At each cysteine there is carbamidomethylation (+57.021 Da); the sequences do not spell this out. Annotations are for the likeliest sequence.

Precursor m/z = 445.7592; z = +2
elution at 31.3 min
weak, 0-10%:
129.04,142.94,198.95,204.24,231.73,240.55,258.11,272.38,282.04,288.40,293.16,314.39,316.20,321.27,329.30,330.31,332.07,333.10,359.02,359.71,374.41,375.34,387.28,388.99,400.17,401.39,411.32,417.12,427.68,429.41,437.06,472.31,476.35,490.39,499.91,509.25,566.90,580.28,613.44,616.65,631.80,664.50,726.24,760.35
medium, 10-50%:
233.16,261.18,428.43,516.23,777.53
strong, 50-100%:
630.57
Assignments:
288.40  y2 +IR
516.23  y4 +DI
630.57  y5 +N
777.53  y6 +F
261.18  b2 +IF
375.34  b3 +N
613.44  y5-NH3
233.16  a2
437.06  prec-H2O^2
Candidate: IFNDIIR
P(correct): 0.98
Precursor mass error: +1.9 ppm; Bond coverage: 4 of 6; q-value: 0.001; From protein: Beta sliding clamp (dnaN, A0A136WID9); Position in protein: 74-80; Neutral mass: 889.504 Da

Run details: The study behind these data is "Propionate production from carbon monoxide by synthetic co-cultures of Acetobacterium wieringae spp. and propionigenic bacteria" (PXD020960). Organisms in this study: Acetobacterium wieringae and Anaerotignum neopropionicum DSM 3847. The protein sample was treated with trypsin for digestion. Setup: LTQ Orbitrap, CID. Fragment tolerance: 0.5 m/z.